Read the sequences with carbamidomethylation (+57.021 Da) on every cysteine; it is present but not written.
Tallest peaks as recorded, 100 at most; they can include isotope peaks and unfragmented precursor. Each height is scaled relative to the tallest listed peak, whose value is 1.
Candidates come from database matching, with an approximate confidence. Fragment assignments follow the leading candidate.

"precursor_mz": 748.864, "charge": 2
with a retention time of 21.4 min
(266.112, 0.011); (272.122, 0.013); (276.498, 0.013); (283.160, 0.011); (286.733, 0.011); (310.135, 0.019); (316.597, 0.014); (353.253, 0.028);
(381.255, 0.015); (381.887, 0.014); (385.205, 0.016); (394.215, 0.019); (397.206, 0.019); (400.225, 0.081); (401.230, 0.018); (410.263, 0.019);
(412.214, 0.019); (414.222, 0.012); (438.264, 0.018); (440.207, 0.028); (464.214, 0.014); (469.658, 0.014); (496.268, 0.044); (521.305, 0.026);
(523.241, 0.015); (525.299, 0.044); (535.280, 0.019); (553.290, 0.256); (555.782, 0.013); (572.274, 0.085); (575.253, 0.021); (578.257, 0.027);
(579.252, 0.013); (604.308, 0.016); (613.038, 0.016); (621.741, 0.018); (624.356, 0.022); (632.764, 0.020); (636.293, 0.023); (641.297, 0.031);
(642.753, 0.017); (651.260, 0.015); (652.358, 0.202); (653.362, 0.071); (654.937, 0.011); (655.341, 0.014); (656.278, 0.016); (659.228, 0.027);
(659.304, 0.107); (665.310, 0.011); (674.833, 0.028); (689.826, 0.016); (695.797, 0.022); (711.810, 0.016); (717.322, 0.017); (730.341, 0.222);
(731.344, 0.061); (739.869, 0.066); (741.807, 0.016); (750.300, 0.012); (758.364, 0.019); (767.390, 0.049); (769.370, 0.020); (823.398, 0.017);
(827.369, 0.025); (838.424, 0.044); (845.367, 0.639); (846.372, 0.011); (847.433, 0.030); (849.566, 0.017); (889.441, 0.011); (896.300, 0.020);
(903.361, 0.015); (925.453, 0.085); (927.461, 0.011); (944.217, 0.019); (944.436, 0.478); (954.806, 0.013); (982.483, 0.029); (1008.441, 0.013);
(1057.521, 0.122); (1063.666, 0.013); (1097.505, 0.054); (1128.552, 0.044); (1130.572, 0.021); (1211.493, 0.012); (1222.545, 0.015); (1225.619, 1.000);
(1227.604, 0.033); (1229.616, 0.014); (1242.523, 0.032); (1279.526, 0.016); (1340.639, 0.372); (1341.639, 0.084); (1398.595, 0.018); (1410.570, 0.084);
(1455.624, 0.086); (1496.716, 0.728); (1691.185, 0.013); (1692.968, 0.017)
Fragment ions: y12 (1225.619); prec (1496.716); y8 (845.367); y9 (944.436); y13 (1340.639); b6 (553.290); y7 (730.341); b7 (652.358); y10 (1057.521); y6 (659.304); y5 (572.274); b10 (925.453); y13 M+1 (1341.639); y3 (400.225); b7 M+1 (653.362); prec-H2O²⁺ (739.869); y7 M+1 (731.344); b12 (1097.505); b8 (767.390); b9 (838.424); y11 (1128.552); a6 (525.299); y6-H2O (641.297); b11 (982.483); b5 (440.207); y8-H2O (827.369); b6-H2O (535.280); a5 (412.214); int. DPAL (397.206); y3 M+1 (401.230); y12-H2O²⁺ (604.308); y9-NH3²⁺ (464.214); y11-H2O²⁺ (555.782); b3 (272.122); y8 M+1 (846.372)
Peptide call: GVDPALVDASGDPQR
Probability: 0.99
PTMs: none
Chemical formula: C62H101N19O24
Calculated mass: 1495.7267 Da
Share of listed intensity explained: 80%
Cleavages seen: 11 of 14
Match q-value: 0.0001
Protein: Peptide transporter PTR2-A (PDIGIT_LOCUS1257, A0A9W4U4Y9)
Position in protein: 10-24
Organism: Periconia digitata

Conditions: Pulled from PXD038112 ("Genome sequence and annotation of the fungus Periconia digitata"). The material is from Periconia digitata. Recorded for this sample: strain: Y3 (CNCM I-4278); material: mycelium. Protein cleavage by trypsin. MS used: timsTOF Pro.